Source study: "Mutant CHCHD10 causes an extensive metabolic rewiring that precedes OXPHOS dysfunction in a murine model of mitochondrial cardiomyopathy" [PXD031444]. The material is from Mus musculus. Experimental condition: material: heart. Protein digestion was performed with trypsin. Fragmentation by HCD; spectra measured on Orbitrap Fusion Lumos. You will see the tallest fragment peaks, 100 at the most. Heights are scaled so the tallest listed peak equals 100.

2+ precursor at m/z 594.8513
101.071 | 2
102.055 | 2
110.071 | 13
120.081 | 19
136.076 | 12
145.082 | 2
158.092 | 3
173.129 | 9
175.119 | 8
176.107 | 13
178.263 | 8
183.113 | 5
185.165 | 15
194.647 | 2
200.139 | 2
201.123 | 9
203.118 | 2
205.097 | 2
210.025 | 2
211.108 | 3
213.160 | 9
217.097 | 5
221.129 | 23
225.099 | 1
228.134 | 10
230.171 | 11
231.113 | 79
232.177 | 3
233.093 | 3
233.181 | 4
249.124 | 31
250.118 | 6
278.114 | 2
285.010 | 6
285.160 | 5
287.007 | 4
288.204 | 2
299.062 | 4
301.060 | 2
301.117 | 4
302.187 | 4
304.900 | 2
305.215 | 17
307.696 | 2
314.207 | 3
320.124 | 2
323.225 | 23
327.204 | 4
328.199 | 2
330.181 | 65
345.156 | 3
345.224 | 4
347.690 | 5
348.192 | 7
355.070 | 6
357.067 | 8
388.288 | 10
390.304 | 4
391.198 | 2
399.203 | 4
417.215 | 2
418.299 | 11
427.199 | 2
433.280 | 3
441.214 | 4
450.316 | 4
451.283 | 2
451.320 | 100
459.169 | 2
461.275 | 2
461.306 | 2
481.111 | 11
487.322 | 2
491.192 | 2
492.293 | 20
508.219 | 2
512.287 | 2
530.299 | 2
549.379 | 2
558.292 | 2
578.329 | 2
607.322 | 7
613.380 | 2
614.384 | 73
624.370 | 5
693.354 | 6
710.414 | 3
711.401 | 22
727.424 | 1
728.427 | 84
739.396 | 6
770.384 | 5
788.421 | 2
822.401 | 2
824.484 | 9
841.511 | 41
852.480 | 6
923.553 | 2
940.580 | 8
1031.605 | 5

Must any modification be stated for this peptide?
Yes. To report: a TMTpro tag on K7.

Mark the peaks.
451.320: y1 | 614.384: y2 | 728.427: y3 | 841.511: y4 | 940.580: y5 | 249.124: b2 | 348.192: b3 | 461.275: b4 | 710.414: y3-H2O | 711.401: y3-NH3 | 824.484: y4-NH3 | 923.553: y5-NH3 | 231.113: b2-H2O | 330.181: b3-H2O | 558.292: b5-NH3 | 221.129: a2 | 433.280: a4 | 173.129: internal TV-CO | 183.113: internal TV-H2O | 185.165: internal VL-CO | 200.139: internal LN-CO | 201.123: internal TV | 213.160: internal VL | 228.134: internal LN | 250.118: internal NY-CO | 278.114: internal NY | 314.207: internal TVL | 327.204: internal VLN | 391.198: internal LNY | 120.081: imm F | 136.076: imm Y | 305.215: whole tag

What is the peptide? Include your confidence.
FTVLNYK(tmtpro)
Match confidence: confident
Close rivals: none found

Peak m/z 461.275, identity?
Identity of m/z 461.275: b4 - the first 4 residues (FTVL), charge 1+.

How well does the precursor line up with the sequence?
Error in ppm: +0.5 (calculated m/z 594.8510).

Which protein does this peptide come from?
Prostaglandin reductase 2 (Ptgr2, Q8VDQ1), residues 287 to 293.

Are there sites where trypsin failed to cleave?
Missed cleavages: none.